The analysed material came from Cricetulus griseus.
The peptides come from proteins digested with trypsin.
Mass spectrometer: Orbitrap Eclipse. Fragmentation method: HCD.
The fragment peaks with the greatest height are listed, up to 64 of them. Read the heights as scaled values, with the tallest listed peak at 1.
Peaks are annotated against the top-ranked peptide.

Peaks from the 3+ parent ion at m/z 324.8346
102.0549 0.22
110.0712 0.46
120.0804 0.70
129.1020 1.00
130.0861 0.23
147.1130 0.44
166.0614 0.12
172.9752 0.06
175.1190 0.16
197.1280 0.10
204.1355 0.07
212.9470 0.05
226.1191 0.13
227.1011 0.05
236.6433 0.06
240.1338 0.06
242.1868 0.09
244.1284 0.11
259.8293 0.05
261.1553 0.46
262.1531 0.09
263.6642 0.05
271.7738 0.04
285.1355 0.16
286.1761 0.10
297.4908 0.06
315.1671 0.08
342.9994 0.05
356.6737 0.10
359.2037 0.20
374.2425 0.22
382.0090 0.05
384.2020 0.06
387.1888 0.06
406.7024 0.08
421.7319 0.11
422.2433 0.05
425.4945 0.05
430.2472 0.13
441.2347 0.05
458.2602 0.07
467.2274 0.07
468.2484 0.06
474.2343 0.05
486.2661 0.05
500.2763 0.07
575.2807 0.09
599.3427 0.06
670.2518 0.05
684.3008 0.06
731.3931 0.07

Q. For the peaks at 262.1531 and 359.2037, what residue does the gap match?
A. A residue mass of 97.0528, that of proline (P), matches the observed gap of 97.0506.

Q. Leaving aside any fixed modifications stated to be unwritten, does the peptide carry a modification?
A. No.

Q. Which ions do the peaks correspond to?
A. 175.12 [y1 +R], 262.15 [y2 +S], 359.20 [y3 +P], 474.23 [y4 +D], 575.28 [y5 +T], 356.67 [y6(2+) +H], 261.16 [b2 +FI], 467.23 [int(IHTD)], 110.07 [imm H], 120.08 [imm F]

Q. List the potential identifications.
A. FIHTDPSR (99%)
Further peaks fit a co-eluting peptide: LKEEVINK, 3+, precursor 324.86. Ions: 147.11 [y1], 242.19 [b2], 374.24 [y3], 500.28 [b4], 599.34 [b5], 731.39 [y6]